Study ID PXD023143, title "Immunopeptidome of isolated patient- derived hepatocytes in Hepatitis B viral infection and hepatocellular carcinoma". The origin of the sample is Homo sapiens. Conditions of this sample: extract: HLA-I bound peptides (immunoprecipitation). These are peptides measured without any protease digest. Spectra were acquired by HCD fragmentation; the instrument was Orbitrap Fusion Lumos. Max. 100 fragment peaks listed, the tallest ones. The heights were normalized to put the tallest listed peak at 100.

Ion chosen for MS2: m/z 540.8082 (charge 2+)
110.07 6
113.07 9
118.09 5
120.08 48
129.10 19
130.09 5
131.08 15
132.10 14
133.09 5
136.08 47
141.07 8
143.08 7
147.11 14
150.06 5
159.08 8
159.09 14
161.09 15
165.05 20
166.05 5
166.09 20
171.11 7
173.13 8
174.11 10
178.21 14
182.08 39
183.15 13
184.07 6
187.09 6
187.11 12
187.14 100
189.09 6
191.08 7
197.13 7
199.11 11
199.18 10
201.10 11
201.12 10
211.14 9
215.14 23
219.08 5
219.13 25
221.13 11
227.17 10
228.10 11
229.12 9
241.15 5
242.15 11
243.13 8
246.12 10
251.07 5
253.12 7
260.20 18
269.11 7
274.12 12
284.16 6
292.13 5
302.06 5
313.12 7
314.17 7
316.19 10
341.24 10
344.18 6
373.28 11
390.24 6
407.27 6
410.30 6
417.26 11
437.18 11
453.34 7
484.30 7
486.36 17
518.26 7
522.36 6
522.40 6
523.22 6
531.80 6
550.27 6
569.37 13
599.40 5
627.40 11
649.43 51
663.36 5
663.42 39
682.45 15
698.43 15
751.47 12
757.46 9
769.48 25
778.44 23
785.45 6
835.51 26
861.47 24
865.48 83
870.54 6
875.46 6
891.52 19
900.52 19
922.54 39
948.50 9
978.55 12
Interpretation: GTSWYIILK, probability 0.99
PTMs: none; Precursor error: +0.3 ppm; Explained intensity: 24%; Bond coverage: 7 of 8; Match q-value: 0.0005; Protein: Rap guanine nucleotide exchange factor 4 (RAPGEF4, Q8WZA2); Residues: 391-399; Species: Homo sapiens
Assigned peaks: y5 (649.43); immonium Y (136.08); y7 (922.54); y6 (835.51); y1-H2O (129.10); y2 (260.20); y4 (486.36); a2 (131.08); immonium W (159.09); y1 (147.11); SWY internal (437.18); b3-H2O (228.10); y3 (373.28); b2 (159.08); b2-H2O (141.07); SWYI internal (550.27); p-H2O++ (531.80); YII internal (390.24); y1-NH3 (130.09)
Another precursor seems to contribute: KLIDVISMY, charge 2, m/z 541.30; its peaks: y1 (182.08); y2 (313.12); b5 (569.37); b6 (682.45); b7 (769.48); b8 (900.52)